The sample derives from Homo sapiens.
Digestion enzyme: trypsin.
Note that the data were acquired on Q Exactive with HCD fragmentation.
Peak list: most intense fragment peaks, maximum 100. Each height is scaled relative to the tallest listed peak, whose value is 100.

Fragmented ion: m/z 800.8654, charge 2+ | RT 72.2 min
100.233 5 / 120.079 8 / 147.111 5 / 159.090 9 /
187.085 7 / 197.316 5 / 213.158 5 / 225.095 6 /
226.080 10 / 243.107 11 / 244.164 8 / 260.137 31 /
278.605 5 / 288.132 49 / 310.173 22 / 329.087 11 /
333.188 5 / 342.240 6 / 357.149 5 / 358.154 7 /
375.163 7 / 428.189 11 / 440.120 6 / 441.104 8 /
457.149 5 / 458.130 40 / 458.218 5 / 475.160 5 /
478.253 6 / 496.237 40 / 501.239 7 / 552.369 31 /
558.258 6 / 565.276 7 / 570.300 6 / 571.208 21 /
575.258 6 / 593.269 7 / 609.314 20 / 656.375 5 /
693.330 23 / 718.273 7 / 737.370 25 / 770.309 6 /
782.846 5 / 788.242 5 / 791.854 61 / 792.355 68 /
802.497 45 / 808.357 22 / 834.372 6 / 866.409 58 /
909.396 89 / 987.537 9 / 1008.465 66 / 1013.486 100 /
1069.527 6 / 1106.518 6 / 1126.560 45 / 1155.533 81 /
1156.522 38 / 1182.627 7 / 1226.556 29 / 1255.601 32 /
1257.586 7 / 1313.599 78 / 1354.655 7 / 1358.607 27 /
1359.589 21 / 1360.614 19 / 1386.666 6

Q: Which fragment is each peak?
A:
  333.19 y3 +SAR
  693.33 y6 +SSW
  808.36 y7 +D
  909.40 y8 +T
  1008.47 y9 +V
  1155.53 y10 +F
  1226.56 y11 +A
  1313.60 y12 +S
  288.13 b2 +TW
  375.16 b3 +S
  593.27 b5 +AF
  357.15 b3-H2O
  428.19 b4-H2O
  575.26 b5-H2O
  260.14 a2
  565.28 a5
  791.85 parent-H2O^2+
  792.36 parent-NH3^2+
  120.08 imm F
  159.09 imm W

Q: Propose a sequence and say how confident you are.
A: TWSAFVTDSSWSAR (0.99)

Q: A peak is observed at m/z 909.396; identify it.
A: The m/z 909.396 peak is y8, meaning the last 8 residues (TDSSWSAR), charge 1+.

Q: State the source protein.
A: Galectin-3-binding protein (LGALS3BP, Q08380), residues 413 to 426.

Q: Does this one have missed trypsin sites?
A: The peptide contains none.